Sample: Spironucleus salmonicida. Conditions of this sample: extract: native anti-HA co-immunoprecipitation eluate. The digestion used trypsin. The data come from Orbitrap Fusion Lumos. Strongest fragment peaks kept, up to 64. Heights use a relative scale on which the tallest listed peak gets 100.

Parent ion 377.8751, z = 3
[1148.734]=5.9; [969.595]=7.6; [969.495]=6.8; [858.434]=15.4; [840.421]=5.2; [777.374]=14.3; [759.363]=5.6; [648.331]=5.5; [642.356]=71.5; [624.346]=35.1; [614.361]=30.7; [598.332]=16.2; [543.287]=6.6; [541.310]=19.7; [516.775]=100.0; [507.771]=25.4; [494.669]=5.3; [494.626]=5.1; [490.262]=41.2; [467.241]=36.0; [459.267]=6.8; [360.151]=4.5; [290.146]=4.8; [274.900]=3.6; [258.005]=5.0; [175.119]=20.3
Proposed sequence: VVREGTISDR
Probability correct: 99%
Alternative assignments: none found
Modifications: none; Molecular formula: C46H82N16O17; Intensity explained: 82%; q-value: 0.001; Protein match: Pyruvate kinase (SS50377_16865, V6LRS9); Residues: 149-158; Taxon: Spironucleus salmonicida; Measured neutral mass: 1130.603 Da; Stretches of unproven order: I7-S8
Peak identities: y9++ = 516.775, b6 = 642.356, y4 = 490.262, y8++ = 467.241, b6-H2O = 624.346, a6 = 614.361, y9-H2O++ = 507.771, y1 = 175.119, b5 = 541.310, y7 = 777.374, y7-H2O = 759.363, y6 = 648.331, y2 = 290.146, y3-NH3 = 360.151